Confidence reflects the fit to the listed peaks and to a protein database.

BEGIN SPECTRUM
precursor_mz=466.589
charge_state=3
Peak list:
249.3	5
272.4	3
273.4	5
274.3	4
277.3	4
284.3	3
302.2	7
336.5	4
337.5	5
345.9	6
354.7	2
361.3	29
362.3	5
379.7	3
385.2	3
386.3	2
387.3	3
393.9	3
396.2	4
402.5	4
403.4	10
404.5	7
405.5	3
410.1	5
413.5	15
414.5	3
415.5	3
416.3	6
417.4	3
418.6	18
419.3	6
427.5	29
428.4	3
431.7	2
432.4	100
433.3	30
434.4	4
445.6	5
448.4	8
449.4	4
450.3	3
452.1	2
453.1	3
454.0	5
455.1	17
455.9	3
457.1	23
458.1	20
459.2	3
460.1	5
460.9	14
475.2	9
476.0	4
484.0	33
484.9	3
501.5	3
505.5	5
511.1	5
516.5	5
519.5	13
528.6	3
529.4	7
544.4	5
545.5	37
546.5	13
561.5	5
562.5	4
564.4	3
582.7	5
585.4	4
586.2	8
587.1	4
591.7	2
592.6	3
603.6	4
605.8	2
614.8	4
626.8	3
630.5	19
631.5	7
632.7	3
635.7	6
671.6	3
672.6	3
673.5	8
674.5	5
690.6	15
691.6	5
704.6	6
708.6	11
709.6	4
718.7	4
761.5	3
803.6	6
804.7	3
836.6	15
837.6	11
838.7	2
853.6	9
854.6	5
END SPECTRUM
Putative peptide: KRFEEYLASVR
Est. probability: 0.99
Mods: none; Monoisotopic mass: 1396.7463 Da; Matched intensity: 45%; Backbone bonds with an ion: 5 of 10; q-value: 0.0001
Fragment matches: y3 (361.3), y3 isotope (362.3), b6²⁺ (427.5), y4 (432.4), y4 isotope (433.3), prec-H2O³⁺ (460.9), y8²⁺ or b7²⁺ (484.0), b8²⁺ (519.5), y5 (545.5), y5 isotope (546.5), b4 (561.5), b5 or y6-H2O (690.6), y6 (708.6), y6 isotope (709.6), b6-NH3 (836.6), b6 (853.6), b6 isotope (854.6)

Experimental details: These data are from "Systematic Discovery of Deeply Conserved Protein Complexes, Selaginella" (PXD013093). Origin (species): Selaginella moellendorffii. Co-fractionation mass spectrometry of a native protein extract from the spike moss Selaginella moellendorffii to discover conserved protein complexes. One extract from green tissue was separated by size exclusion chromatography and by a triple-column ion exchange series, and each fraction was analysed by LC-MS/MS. Recorded for this sample: run type: fraction series; material: green tissue; extract: native protein extract, size exclusion chromatography; fraction: SEC fraction 20. The protease used was trypsin. Tandem mass spectra were obtained on Orbitrap Fusion Lumos. Fragments were measured at unit resolution, so match them within 0.5 m/z.